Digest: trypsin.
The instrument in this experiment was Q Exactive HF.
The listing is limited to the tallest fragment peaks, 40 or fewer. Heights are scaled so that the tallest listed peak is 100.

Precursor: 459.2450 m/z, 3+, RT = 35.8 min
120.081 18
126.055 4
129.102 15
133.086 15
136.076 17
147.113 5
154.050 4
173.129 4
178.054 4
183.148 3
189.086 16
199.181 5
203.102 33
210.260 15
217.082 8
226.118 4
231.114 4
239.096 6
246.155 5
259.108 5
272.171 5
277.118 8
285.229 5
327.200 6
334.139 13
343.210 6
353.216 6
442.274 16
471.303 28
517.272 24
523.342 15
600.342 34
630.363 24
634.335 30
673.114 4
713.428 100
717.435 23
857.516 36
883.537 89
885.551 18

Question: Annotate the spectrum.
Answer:
ion	m/z
y2	272.171
y3	343.210
y4	471.303
y5	600.342
y6	713.428
y8	883.537
y8²⁺	442.274
b2	217.082
b9²⁺	517.272
a2	189.086
internal EF-H2O	259.108
internal EF	277.118
internal FEG	334.139
imm(F)	120.081

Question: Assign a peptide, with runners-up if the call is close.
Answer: SEFEGLLEKAPR [confident, 99%]

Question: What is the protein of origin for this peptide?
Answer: E1 ubiquitin-activating enzyme (CHLRE_09g386400v5, A8J1C1), residues 650 to 661.

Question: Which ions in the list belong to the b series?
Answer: b2 and b9.

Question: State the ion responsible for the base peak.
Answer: What appears at m/z 713.428 is y6, namely the last 6 residues (LEKAPR), charge 1+.